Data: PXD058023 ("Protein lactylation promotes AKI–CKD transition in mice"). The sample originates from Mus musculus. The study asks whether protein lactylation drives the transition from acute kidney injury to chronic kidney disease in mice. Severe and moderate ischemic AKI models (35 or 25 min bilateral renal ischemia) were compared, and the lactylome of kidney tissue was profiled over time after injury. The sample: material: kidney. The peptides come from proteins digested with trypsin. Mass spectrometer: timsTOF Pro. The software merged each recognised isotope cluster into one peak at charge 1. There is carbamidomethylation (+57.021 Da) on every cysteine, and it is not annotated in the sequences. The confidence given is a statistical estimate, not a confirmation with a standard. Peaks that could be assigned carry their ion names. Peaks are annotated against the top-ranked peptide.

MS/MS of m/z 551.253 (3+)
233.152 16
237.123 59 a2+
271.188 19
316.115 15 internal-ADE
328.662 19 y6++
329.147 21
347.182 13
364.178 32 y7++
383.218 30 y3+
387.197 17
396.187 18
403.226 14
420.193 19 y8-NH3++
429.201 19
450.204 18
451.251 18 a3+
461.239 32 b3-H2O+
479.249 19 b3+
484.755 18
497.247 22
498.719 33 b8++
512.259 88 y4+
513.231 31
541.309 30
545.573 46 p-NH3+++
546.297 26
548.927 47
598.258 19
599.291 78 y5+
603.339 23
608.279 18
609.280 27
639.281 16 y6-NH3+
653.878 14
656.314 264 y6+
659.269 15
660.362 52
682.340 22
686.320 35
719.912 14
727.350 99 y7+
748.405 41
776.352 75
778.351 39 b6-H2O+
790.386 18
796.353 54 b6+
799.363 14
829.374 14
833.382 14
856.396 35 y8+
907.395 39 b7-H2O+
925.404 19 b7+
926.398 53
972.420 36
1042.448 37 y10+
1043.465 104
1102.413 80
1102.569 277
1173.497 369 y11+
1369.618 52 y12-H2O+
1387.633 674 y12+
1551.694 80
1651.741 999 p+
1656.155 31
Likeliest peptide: TYK(hib)MADEAGSEAHR (medium, 75%); or anything else (very low, 25%)
Precursor neutral mass: 1650.737 Da